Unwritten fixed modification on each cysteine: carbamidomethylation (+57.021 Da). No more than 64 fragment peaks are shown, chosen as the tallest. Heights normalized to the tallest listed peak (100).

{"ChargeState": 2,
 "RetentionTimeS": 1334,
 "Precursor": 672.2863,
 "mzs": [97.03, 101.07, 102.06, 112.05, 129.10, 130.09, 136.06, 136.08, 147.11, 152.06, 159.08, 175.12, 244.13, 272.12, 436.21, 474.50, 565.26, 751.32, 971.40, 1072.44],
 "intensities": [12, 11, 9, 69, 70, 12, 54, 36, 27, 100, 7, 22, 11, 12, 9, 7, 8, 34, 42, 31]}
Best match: DGVTGYGEESSSR
Reliability: near certain, 99%
Mods: none | Elemental formula: C53H82N16O25 | Calculated mass: 1342.5637 Da | Error: -4.2 ppm | Intensity explained: 37% | Cleavages seen: 6 of 12 | Organism: Phaeocystis antarctica
Marked peaks:
ion	m/z
y1	175.12
y4	436.21
y5	565.26
y7	751.32
y9	971.40
y10	1072.44
b3	272.12
a3	244.13
imm. E	102.06
imm. Y	136.08

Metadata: Sample: Phaeocystis antarctica. Protease: trypsin. Mass spectrometer: Q Exactive.